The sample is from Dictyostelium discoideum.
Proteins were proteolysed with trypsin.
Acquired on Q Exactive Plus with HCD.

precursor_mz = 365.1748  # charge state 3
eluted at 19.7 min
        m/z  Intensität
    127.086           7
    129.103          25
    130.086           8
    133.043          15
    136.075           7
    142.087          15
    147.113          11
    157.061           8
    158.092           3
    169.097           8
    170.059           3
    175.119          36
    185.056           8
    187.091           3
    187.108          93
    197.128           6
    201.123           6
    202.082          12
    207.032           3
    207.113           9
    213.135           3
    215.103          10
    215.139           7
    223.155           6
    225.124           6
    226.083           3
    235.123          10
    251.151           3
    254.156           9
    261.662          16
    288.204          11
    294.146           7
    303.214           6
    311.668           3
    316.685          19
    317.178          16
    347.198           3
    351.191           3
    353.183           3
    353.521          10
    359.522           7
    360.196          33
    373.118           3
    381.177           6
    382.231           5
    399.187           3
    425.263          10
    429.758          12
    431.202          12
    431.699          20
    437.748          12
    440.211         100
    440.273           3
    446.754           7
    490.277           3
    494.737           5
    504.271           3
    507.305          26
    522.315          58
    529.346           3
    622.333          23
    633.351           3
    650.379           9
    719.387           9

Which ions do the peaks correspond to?
y1 +R 175.119
y2 +K 303.214
y4 +GF 507.305
y4++ 254.156
y5 +D 622.333
y5++ 311.668
y6 +P 719.387
y6++ 360.196
y7++ +C[Carbamidomethyl] 440.211
b2 +DV 215.103
y1-NH3 158.092
y4-NH3 490.277
y6-H2O++ 351.191
y7-H2O++ 431.202
y7-NH3++ 431.699
a2 187.108
int C[Carbamidomethyl]PD 373.118
immonium C(cam) 133.043

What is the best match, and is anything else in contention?
DVC[Carbamidomethyl]PDGFKR
Probability: 0.99
Also possible: n/a

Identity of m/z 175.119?
You are looking at y1 at m/z 175.119, which corresponds to the last residue (R), charge 1+.

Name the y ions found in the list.
y1, y2, y4, y5, y6 and y7.